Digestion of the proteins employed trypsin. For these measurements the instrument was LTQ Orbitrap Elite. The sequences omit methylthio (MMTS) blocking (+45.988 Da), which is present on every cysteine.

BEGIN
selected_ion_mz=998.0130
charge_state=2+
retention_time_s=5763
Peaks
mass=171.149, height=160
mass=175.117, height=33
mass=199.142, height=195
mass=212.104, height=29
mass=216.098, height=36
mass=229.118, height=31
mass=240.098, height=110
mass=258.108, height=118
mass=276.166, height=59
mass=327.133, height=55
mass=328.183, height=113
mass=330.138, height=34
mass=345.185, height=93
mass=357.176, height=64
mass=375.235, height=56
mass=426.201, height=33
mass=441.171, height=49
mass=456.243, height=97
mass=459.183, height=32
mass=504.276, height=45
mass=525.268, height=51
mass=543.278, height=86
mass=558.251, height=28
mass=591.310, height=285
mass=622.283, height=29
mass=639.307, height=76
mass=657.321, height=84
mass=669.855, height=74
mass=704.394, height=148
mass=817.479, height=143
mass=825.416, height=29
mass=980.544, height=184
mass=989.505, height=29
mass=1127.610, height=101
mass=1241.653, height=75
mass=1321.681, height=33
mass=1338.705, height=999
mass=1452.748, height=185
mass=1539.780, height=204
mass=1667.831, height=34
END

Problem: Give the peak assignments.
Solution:
  171.149 a2
  175.117 y1
  199.142 b2
  212.104 internal-NP
  216.098 internal-QS
  229.118 internal-VE
  240.098 internal-EQ-H2O
  258.108 internal-EQ
  276.166 y2
  328.183 b3
  330.138 internal-QSN
  357.176 internal-VEQ
  375.235 y3
  456.243 b4
  459.183 internal-EQSN
  504.276 y4
  525.268 b5-H2O
  543.278 b5
  591.310 y5
  639.307 b6-H2O
  657.321 b6
  669.855 y11²⁺
  704.394 y6
  817.479 y7
  825.416 y14-H2O²⁺
  980.544 y8
  989.505 precursor-NH3²⁺
  1127.610 y9
  1241.653 y10
  1321.681 y11-NH3
  1338.705 y11
  1452.748 y12
  1539.780 y13
  1667.831 y14

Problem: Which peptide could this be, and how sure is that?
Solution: VVEQSNPNFYLISQ(deam)VTR (secure)

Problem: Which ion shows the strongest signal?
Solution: The annotation at m/z 1338.705 is y11, which stands for the last 11 residues (PNFYLISQVTR), charge 1+.

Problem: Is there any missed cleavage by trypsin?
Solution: There are none.